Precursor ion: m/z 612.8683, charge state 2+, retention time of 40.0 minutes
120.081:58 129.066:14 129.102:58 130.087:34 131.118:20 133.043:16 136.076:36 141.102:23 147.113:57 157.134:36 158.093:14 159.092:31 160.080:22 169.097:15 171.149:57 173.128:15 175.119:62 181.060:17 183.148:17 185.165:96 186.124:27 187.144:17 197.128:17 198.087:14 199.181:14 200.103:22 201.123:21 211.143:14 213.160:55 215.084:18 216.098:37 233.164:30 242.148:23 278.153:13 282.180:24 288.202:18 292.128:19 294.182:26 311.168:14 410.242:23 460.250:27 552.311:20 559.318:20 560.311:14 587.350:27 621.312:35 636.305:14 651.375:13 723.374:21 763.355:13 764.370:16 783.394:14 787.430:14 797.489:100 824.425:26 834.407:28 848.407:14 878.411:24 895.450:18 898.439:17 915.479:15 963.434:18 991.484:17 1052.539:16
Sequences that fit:
  VLSQPLAQAAVK (confidence 0.60)
Peak labels: 129.102 (y1-H2O); 130.087 (y1-NH3); 147.113 (y1); 185.165 (a2); 213.160 (b2); 242.148 (int. AAV); 282.180 (b3-H2O); 294.182 (y6 2+); 410.242 (b4-H2O); 552.311 (int. PLAQAA); 587.350 (y6); 797.489 (y8)

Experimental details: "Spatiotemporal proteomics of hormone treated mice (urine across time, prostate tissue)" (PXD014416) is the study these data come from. The sample was sourced from Mus musculus. The sample: material: prostate; treatment: untreated; time: 8 weeks. Cleaved with trypsin. The spectra come from Q Exactive, and fragmentation was by HCD.